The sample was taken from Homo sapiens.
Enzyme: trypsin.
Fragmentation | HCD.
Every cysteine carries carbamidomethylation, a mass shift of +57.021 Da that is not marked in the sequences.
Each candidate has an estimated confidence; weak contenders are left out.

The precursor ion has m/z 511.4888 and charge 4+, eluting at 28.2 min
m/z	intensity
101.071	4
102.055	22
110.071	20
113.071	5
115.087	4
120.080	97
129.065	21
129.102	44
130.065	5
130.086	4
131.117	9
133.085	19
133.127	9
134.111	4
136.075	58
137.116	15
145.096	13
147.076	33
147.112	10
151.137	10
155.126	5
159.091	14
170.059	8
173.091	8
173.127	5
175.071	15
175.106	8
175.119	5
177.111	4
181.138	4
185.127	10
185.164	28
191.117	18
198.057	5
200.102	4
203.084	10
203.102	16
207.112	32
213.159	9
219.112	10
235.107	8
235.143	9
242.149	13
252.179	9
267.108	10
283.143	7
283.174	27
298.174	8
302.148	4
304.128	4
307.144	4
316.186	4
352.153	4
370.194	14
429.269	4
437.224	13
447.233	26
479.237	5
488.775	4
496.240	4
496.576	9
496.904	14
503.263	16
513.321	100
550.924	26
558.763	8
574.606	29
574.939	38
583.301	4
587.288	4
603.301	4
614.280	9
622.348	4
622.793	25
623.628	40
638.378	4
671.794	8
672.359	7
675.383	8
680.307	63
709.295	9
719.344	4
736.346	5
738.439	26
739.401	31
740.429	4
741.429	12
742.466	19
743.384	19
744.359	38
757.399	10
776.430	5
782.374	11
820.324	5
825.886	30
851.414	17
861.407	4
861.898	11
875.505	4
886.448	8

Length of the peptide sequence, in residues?
It contains 16 residues.

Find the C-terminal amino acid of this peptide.
R, that is, arginine.

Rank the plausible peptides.
SSFAYKDQNENRWQNR - almost certain

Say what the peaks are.
101.071 [immonium Q] | 102.055 [immonium E] | 120.080 [immonium F] | 136.075 [immonium Y] | 147.076 [a2] | 159.091 [immonium W] | 175.071 [b2] | 175.119 [y1] | 302.148 [y4 2+] | 304.128 [b3-H2O] | 437.224 [y6 2+] | 496.576 [y11 3+] | 550.924 [y12 3+] | 558.763 [y8 2+] | 574.606 [y13 3+] | 574.939 [y13 3+ M+1] | 603.301 [y4] | 614.280 [y9-NH3 2+] | 622.793 [y9 2+] | 623.628 [y14 3+] | 671.794 [y10-NH3 2+] | 680.307 [y10 2+] | 744.359 [y11 2+] | 825.886 [y12 2+] | 861.407 [y13 2+]

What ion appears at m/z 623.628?
mz=623.628; ion=y14 3+; description=the last 14 residues (FAYKDQNENRWQNR), charge 3+

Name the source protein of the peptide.
Protein SCAF11 (SCAF11, Q99590), residues 1085 to 1100.

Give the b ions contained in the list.
b2.

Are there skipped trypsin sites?
2 missed: after K6 and R12.